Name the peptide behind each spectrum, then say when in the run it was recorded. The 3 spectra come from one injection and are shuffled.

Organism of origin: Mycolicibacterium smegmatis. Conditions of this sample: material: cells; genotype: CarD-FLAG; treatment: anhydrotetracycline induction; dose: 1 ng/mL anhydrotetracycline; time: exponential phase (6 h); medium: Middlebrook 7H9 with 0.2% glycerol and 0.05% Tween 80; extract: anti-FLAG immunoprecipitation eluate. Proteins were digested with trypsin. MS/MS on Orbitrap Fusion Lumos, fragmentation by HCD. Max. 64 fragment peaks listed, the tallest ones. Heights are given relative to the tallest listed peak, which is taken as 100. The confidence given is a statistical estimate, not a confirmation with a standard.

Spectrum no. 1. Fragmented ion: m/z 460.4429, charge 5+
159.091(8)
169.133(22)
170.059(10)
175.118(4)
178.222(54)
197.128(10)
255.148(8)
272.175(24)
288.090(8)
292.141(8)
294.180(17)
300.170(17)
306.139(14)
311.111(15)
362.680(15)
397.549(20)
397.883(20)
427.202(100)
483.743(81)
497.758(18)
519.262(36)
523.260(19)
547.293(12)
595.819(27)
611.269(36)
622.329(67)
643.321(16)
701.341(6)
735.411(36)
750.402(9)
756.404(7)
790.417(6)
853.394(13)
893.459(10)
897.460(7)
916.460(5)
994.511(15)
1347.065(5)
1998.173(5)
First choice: ERMGHIELAAPVTHIWYFK 99%
Peak annotations:
294.180	y2
643.321	y4
756.404	y5
893.459	y6
994.511	y7
497.758	y7++
547.293	y8++
595.819	y9++
397.549	y9+++
611.269	b5
306.139	b5++
362.680	b6++
853.394	b7
427.202	b7++
483.743	b8++
519.262	b9++
622.329	y10-H2O++
169.133	internal PV-CO
197.128	internal PV
272.175	internal IW-CO
300.170	internal IW
159.091	imm(W)
397.883	y9+++ iso1
tR = 46.8 min

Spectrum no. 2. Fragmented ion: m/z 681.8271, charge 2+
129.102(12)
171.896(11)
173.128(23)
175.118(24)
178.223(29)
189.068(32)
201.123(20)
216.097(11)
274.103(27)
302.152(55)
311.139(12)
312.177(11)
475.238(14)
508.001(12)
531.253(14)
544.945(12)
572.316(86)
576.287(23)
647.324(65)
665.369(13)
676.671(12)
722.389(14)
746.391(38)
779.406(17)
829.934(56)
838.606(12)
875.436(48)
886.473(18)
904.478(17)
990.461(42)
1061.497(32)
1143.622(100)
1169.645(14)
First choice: MGLADEVATYHR 99%
Peak annotations:
175.118	y1
312.177	y2
475.238	y3
576.287	y4
647.324	y5
746.391	y6
875.436	y7
990.461	y8
1061.497	y9
531.253	y9++
189.068	b2
302.152	b3
tR = 31.7 min

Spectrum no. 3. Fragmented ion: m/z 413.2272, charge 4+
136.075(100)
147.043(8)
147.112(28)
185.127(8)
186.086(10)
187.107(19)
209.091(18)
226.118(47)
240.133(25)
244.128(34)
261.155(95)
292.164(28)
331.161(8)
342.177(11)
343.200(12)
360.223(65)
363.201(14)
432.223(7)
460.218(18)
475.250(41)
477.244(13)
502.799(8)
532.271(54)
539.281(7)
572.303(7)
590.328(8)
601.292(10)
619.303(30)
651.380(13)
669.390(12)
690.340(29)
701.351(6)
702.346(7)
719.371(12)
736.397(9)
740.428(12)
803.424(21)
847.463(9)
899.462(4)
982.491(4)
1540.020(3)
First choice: YKANLEKLASGDVNK 99%
Peak annotations:
147.112	y1
261.155	y2
360.223	y3
475.250	y4
532.271	y5
619.303	y6
690.340	y7
803.424	y8
292.164	b2
363.201	b3
477.244	b4
590.328	b5
719.371	b6
847.463	b7
244.128	y2-NH3
343.200	y3-NH3
601.292	y6-H2O
460.218	b4-NH3
702.346	b6-NH3
185.127	internal LA
186.086	internal AN
136.075	imm(Y)
tR = 21.6 min